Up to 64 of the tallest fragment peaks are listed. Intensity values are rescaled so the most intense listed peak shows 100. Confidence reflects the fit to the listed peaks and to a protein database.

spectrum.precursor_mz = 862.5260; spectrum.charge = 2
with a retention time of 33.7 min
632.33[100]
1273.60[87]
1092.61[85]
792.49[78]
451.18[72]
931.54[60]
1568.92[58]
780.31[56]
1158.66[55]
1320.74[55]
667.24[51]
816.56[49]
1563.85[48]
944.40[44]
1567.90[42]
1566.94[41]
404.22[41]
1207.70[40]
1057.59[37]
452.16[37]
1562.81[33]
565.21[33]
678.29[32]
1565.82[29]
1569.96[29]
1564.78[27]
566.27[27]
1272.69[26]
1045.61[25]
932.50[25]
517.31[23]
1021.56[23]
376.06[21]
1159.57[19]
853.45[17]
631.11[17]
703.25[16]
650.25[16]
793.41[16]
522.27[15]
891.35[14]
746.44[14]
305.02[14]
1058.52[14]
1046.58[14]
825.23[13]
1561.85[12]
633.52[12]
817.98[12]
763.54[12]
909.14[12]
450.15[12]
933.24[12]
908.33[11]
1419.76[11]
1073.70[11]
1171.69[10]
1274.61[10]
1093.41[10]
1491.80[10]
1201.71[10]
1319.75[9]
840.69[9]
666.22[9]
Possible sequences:
1. [iTRAQ8plex]-VIDALQLTDK[iTRAQ8plex] (high)
Modifications: an iTRAQ 8-plex tag on the N-terminus and an iTRAQ 8-plex tag on K10
Molecular formula: C63[13C]14H134N18[15N]2O23
Calculated monoisotopic mass: 1723.0341 Da
Bond coverage: 9 of 9
Stretches of unproven order: none
Assignments: a1 = 376.06; b1 = 404.22; y1 = 451.18; b2 = 517.31; b3 = 632.33; b3+i = 633.52; y3-NH3 = 650.25; y3 = 667.24; b4 = 703.25; y4 = 780.31; b5 = 816.56; parent-H2O(2+) = 853.45; y5-NH3 = 891.35; y5 = 908.33; b6 = 944.40; y6 = 1021.56; b7 = 1057.59; b7+i = 1058.52; y7 = 1092.61; b8 = 1158.66; b8+i = 1159.57; y8 = 1207.70; b9 = 1273.60; b9+i = 1274.61; y9 = 1320.74

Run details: organism=Saccharomyces cerevisiae. Enzyme used for proteolysis: trypsin. Fragmentation method: CID. The fragment scans are low resolution (about ±0.5 m/z).